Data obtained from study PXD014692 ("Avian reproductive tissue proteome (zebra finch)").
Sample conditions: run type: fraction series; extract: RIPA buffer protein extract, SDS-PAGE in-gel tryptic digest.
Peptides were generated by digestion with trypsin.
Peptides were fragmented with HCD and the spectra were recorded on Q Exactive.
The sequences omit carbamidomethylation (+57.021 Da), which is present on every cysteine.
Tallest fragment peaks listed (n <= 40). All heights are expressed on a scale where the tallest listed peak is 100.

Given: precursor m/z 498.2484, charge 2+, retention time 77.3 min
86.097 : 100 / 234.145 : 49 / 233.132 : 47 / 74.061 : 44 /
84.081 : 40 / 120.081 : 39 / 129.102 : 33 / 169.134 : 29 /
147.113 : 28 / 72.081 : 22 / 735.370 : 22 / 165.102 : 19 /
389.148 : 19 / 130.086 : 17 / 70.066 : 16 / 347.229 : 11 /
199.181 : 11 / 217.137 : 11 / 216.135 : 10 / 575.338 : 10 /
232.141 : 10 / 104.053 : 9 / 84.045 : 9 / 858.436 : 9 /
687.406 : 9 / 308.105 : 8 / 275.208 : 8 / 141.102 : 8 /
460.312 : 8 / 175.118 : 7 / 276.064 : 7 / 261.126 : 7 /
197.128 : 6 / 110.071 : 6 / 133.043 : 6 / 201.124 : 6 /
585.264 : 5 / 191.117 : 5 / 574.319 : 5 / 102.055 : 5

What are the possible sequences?
M(ox)LCDLISK
Posterior probability: 0.99

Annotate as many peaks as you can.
{"imm L/I": 86.097, "y2": 234.145, "a2": 233.132, "imm K-NH3": 84.081, "y1-H2O": 129.102, "y1": 147.113, "y6": 735.370, "LCD internal": 389.148, "y1-NH3": 130.086, "y3": 347.229, "y2-H2O": 216.135, "y5": 575.338, "imm M": 104.053, "y4": 460.312, "CD internal": 276.064, "b2": 261.126, "b2-CH4SO": 197.128, "imm C(cam)": 133.043, "IS internal": 201.124}

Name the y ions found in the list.
y1, y2, y3, y4, y5 and y6.

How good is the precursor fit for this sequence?
That is an error of -0.5 ppm, since the calculated m/z is 498.2486.

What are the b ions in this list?
b2.